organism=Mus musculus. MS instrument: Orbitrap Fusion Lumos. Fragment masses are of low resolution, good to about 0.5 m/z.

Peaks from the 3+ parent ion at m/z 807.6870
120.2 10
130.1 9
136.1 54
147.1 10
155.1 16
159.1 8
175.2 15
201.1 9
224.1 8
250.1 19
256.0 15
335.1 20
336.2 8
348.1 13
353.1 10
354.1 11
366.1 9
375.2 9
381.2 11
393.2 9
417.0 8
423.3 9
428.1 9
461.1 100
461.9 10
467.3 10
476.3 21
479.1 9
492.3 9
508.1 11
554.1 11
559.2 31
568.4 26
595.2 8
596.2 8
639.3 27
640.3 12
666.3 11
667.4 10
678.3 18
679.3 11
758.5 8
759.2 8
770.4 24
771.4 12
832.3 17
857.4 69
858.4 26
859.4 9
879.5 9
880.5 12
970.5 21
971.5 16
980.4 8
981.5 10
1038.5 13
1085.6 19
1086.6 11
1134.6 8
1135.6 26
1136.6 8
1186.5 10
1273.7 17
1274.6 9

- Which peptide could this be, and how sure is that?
  DAS(+79.97)PGGPGGPGFASTDISMYTLSR - high

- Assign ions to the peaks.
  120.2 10 imm. F
130.1 9 ?
136.1 54 imm. Y
147.1 10 ?
155.1 16 ?
159.1 8 a2
175.2 15 y1
201.1 9 ?
224.1 8 ?
250.1 19 ?
256.0 15 b3-H3PO4
335.1 20 ?
336.2 8 ?
348.1 13 ?
353.1 10 b4-H3PO4
354.1 11 b3
366.1 9 ?
375.2 9 y3
381.2 11 ?
393.2 9 ?
417.0 8 ?
423.3 9 ?
428.1 9 ?
461.1 100 ?
461.9 10 ?
467.3 10 b6-H3PO4
476.3 21 y4
479.1 9 ?
492.3 9 ?
508.1 11 b5
554.1 11 ?
559.2 31 ?
568.4 26 ?
595.2 8 ?
596.2 8 ?
639.3 27 y5
640.3 12 y5 M+1
666.3 11 ?
667.4 10 ?
678.3 18 b9-H3PO4
679.3 11 ?
758.5 8 ?
759.2 8 b9-NH3
770.4 24 y6
771.4 12 y6 M+1
832.3 17 b11-H3PO4
857.4 69 y7
858.4 26 y7 M+1
859.4 9 ?
879.5 9 ?
880.5 12 y17(2+)
970.5 21 y8
971.5 16 y8 M+1
980.4 8 ?
981.5 10 ?
1038.5 13 ?
1085.6 19 y9
1086.6 11 y9 M+1
1134.6 8 ?
1135.6 26 ?
1136.6 8 ?
1186.5 10 y10
1273.7 17 y11
1274.6 9 y11 M+1

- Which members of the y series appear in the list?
  y1, y3, y4, y5, y6, y7, y8, y9, y10, y11 and y17.

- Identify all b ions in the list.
  b3 and b5.